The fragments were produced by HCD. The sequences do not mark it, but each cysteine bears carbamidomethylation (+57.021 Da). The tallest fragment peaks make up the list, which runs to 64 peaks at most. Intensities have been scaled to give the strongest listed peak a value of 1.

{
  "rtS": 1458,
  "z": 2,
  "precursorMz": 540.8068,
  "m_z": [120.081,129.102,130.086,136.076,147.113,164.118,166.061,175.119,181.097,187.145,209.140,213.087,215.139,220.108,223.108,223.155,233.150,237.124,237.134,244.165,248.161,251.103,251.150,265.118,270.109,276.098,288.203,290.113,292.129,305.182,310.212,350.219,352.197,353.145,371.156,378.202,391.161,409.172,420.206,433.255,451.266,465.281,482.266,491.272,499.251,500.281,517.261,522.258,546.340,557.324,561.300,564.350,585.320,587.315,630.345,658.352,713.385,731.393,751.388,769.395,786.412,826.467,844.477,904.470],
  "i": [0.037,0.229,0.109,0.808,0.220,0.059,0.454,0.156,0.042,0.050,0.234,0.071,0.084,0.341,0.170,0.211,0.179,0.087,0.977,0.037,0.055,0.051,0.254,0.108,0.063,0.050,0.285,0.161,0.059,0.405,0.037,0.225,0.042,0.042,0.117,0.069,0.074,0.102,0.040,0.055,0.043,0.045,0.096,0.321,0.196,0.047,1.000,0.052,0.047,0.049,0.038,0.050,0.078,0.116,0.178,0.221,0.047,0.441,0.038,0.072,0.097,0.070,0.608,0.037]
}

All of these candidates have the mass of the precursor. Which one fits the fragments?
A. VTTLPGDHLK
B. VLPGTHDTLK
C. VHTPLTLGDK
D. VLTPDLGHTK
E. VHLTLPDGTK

Answer: E

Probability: 99%
Annotation:
- 517.261: y5
- 237.134: b2
- 844.477: y8
- 731.393: y7
- 305.182: y3
- 491.272: y9++
- 251.150: HL internal
- 209.140: a2
- 129.102: y1-H2O
- 350.219: b3
- 147.113: y1
- 223.155: HL-CO internal
- 499.251: y5-H2O
- 630.345: y6
- 371.156: PDGT internal
- 130.086: y1-NH3
- 482.266: y9-H2O++
- 215.139: LT internal
- 213.087: PD internal
- 826.467: y8-H2O
- 270.109: PDG internal
- 433.255: b4-H2O
- 248.161: y2
- 187.145: LT-CO internal
- 564.350: b5
- 546.340: b5-H2O
- 713.385: y7-H2O
- 465.281: HLTL internal
- 451.266: b4
- 352.197: HLT internal
- 420.206: y4